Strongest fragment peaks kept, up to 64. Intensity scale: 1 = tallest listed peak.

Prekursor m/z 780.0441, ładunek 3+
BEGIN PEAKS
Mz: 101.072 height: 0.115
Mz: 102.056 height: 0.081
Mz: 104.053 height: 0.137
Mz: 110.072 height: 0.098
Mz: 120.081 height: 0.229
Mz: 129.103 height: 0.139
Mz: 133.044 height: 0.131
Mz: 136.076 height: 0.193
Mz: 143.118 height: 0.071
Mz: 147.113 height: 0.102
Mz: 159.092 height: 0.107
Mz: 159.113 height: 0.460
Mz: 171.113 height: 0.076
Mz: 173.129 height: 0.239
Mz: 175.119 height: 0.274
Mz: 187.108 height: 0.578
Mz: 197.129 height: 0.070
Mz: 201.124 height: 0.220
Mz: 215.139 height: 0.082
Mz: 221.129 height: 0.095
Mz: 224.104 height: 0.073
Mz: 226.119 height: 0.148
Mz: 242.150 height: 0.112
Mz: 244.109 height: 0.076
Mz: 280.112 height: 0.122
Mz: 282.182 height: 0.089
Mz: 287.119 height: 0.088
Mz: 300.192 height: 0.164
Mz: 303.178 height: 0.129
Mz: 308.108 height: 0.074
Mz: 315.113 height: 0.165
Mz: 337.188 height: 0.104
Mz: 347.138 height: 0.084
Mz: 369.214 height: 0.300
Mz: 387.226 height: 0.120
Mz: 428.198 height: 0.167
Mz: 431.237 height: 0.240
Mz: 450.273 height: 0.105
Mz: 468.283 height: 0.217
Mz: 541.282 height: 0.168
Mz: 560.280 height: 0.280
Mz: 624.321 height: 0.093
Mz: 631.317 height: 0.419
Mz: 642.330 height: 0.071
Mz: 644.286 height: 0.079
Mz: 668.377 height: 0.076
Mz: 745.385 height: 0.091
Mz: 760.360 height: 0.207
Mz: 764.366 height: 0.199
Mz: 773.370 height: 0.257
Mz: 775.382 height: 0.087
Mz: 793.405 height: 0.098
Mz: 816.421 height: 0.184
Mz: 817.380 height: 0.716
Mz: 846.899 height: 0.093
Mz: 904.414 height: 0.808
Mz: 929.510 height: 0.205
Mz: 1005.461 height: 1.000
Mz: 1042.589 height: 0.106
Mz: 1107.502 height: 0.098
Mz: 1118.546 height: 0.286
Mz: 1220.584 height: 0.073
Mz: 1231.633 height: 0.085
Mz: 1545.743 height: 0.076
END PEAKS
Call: SVLSVC[+57.0215]FPGC[+57.0215]LLTSGEAEQQR
Probability correct: 0.99
PTMs: carbamidomethylation on C6 and carbamidomethylation on C10
Molecular formula: C98H160N28O34S2
Calculated monoisotopic mass: 2337.1093 Da
Protein's organism: Homo sapiens
Order taken from the database: S1-V2, V5-C6, P8-C10
Assignments: [(101.072, "imm(Q)"), (102.056, "imm(E)"), (120.081, "imm(F)"), (133.044, "imm(C(cam))"), (159.113, "a_2"), (173.129, "int. LS-CO"), (175.119, "y_1"), (187.108, "b_2"), (197.129, "int. LT-H2O"), (201.124, "int. LS"), (215.139, "int. LT"), (280.112, "int. C[+57.0215]F-CO"), (282.182, "b_3-H2O"), (300.192, "b_3"), (303.178, "y_2"), (308.108, "int. C[+57.0215]F"), (315.113, "int. PGC[+57.0215]"), (347.138, "int. SVC[+57.0215]"), (369.214, "b_4-H2O"), (387.226, "b_4"), (428.198, "int. PGC[+57.0215]L"), (431.237, "y_3"), (468.283, "b_5-H2O"), (541.282, "int. PGC[+57.0215]LL"), (560.280, "y_4"), (631.317, "y_5"), (642.330, "int. PGC[+57.0215]LLT"), (760.360, "y_6"), (764.366, "y_14-H2O²⁺"), (773.370, "y_14²⁺"), (775.382, "b_7-H2O"), (817.380, "y_7"), (846.899, "y_15²⁺"), (904.414, "y_8"), (1005.461, "y_9"), (1107.502, "b_10"), (1118.546, "y_10"), (1220.584, "b_11"), (1231.633, "y_11"), (1545.743, "y_14")]

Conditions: Organism of origin: Homo sapiens. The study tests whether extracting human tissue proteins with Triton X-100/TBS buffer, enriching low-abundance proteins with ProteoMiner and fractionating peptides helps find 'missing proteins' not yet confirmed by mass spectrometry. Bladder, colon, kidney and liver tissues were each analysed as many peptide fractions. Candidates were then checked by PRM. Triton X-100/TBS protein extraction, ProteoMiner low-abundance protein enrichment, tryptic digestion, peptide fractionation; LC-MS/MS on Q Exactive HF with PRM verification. The sample: material: bladder tissue; method: LC-MS/MS, Q Exactive HF. The proteins had been digested by trypsin. The fragmentation method was HCD.